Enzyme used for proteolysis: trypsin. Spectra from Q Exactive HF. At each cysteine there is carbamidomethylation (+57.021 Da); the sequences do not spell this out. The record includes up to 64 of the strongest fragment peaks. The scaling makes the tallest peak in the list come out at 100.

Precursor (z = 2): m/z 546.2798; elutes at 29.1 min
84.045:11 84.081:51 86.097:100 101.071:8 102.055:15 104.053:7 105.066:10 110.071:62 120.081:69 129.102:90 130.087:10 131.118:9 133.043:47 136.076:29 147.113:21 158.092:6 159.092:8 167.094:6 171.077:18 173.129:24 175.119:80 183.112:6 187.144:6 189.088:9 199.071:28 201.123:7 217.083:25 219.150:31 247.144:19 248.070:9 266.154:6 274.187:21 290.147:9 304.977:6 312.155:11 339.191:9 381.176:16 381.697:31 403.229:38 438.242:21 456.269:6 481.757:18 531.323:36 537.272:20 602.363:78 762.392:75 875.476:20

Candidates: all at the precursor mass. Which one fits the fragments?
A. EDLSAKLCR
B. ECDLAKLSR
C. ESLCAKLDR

ESLCAKLDR, candidate C.

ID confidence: secure, 99%
Fragment matches:
| m/z | ion |
|---|---|
| 86.097 | immonium L/I |
| 175.119 | y1 |
| 602.363 | y5 |
| 762.392 | y6 |
| 84.081 | immonium K-NH3 |
| 133.043 | immonium C(cam) |
| 403.229 | y3 |
| 531.323 | y4 |
| 381.697 | y6 2+ |
| 199.071 | b2-H2O |
| 217.083 | b2 |
| 173.129 | SL-CO internal |
| 438.242 | y7 2+ |
| 537.272 | prec-H2O 2+ |
| 875.476 | y7 |
| 481.757 | y8 2+ |
| 102.055 | a1 |
| 312.155 | b3-H2O |
| 84.045 | immonium E-H2O |
| 290.147 | y2 |
| 189.088 | a2 |
| 201.123 | SL internal |
| 158.092 | y1-NH3 |
| 183.112 | SL-H2O internal |